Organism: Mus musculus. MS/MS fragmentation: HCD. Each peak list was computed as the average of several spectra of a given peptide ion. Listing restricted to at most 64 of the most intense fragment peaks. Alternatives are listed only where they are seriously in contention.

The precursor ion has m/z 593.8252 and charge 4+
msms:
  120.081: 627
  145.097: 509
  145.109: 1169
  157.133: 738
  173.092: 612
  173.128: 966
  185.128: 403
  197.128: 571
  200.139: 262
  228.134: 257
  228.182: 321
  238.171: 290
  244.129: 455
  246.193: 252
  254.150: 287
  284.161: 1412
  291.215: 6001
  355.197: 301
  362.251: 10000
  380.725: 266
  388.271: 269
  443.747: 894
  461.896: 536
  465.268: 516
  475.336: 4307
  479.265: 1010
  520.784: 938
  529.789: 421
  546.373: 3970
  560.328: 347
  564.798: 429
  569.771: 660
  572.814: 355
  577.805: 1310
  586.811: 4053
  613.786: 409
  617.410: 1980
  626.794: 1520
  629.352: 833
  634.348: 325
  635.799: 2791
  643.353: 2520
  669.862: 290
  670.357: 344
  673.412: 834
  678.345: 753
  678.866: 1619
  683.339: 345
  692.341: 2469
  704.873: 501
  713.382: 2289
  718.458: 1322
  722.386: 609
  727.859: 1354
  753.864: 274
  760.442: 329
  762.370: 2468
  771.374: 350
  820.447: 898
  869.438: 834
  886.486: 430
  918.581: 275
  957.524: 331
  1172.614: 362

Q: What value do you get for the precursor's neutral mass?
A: 2371.272 Da, i.e. (m/z − 1.00728) × 4.

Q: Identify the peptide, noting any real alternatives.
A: [iTRAQ4plex]-RSATISGS[Phospho]ATNLASLTAALAK[iTRAQ4plex]
Match confidence: high, 95%

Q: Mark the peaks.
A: internal AT-CO = 145.097 | intact tag = 145.109 | internal LA-CO = 157.133 | internal AT = 173.092 | internal LA = 185.128 | internal NL-CO = 200.139 | internal NL = 228.134 | y3^2 = 238.171 | internal TAA = 244.129 | y1 = 291.215 | y2 = 362.251 | b6^2 = 380.725 | b8-H3PO4^2 = 443.747 | y3 = 475.336 | b9-H3PO4^2 = 479.265 | b10-H3PO4^2 = 529.789 | y4 = 546.373 | b4 = 560.328 | b10-H2O^2 = 569.771 | b11-H3PO4^2 = 586.811 | y5 = 617.410 | b11-H2O^2 = 626.794 | b11^2 = 635.799 | b12-H3PO4^2 = 643.353 | b5 = 673.412 | b13-H3PO4^2 = 678.866 | b12-H2O^2 = 683.339 | b12^2 = 692.341 | y6 = 718.458 | b14-H3PO4^2 = 722.386 | b13^2 = 727.859 | b6 = 760.442 | b14-H2O^2 = 762.370 | b14^2 = 771.374 | b16-H2O^2 = 869.438 | b8-H3PO4 = 886.486 | y8 = 918.581 | b11-H3PO4 = 1172.614

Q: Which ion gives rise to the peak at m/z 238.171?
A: Ion y3^2 is the peak at m/z 238.171: the last 3 residues (LAK), charge 2+.

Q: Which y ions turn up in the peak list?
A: y1, y2, y3, y4, y5, y6 and y8.